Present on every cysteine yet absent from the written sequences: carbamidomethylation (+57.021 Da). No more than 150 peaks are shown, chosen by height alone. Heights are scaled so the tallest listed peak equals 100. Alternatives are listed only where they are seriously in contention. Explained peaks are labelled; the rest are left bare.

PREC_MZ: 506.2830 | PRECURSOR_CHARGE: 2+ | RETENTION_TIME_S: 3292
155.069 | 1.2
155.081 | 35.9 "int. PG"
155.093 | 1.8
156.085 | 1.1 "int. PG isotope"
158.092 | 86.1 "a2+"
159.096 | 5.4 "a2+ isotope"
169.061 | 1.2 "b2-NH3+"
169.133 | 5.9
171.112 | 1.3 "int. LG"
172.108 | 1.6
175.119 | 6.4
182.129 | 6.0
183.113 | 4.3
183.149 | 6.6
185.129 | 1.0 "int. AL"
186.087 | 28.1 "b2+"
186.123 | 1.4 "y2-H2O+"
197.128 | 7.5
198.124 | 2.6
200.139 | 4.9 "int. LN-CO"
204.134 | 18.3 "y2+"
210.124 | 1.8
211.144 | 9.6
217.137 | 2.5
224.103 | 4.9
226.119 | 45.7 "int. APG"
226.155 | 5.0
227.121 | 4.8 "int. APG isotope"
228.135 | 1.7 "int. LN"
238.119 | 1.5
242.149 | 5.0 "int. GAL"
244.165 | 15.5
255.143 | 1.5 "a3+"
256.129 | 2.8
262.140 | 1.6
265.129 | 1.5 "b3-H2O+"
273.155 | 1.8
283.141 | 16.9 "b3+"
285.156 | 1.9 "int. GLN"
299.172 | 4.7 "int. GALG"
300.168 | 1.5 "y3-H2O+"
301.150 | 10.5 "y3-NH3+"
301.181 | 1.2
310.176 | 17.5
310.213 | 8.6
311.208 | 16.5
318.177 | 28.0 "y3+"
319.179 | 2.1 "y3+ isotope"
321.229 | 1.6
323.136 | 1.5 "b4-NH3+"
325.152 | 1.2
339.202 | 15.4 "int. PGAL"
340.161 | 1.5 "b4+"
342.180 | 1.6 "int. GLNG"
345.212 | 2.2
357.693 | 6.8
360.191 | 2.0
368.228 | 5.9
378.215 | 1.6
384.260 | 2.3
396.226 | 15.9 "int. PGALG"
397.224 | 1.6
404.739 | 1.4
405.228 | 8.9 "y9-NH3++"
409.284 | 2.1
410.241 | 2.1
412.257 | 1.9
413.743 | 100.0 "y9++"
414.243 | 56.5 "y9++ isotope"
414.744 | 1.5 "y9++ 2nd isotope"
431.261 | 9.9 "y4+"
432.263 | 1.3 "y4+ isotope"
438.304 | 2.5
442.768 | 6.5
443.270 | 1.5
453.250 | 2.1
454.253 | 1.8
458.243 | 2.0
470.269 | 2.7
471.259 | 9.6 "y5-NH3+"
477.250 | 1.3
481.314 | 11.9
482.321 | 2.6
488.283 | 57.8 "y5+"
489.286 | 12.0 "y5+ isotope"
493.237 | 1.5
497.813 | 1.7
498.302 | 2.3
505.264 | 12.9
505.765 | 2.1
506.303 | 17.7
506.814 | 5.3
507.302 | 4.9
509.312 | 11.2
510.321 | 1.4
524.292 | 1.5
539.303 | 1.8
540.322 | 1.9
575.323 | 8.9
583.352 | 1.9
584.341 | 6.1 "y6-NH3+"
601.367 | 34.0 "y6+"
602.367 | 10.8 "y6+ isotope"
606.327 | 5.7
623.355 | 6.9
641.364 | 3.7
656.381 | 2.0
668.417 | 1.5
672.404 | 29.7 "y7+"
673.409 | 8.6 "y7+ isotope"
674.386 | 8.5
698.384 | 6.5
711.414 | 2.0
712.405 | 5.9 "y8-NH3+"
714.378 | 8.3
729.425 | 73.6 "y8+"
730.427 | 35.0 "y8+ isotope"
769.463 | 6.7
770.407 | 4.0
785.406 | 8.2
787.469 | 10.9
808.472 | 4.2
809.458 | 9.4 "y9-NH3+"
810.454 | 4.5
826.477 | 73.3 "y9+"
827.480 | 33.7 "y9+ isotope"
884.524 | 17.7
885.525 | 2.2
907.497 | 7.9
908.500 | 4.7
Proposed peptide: NAPGALGLNGK
Posterior probability: 99%
Elemental formula: C43H74N14O14
Monoisotopic mass: 1010.5509 Da
Error: +0.5 ppm
Bond coverage: 8 of 10
From protein: Probable outer membrane protein (PA1288, Q9I456)
Neutral mass: 1010.551 Da
Apparently also in the isolation window: KPLVVMTPK, charge 2, m/z 506.81; its peaks: b2+ 226.155, y2+ 244.165, y3+ 345.212, b4+ 438.304, y5+ 575.323, b6+ 668.417, y6+ 674.386, b7+ 769.463, y7+ 787.469, y8+ 884.524

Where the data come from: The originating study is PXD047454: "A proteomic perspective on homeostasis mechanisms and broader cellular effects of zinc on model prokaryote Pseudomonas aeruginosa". Source organism: Pseudomonas aeruginosa PAO1. Proteolytic enzyme: trypsin. The instrument was Q Exactive.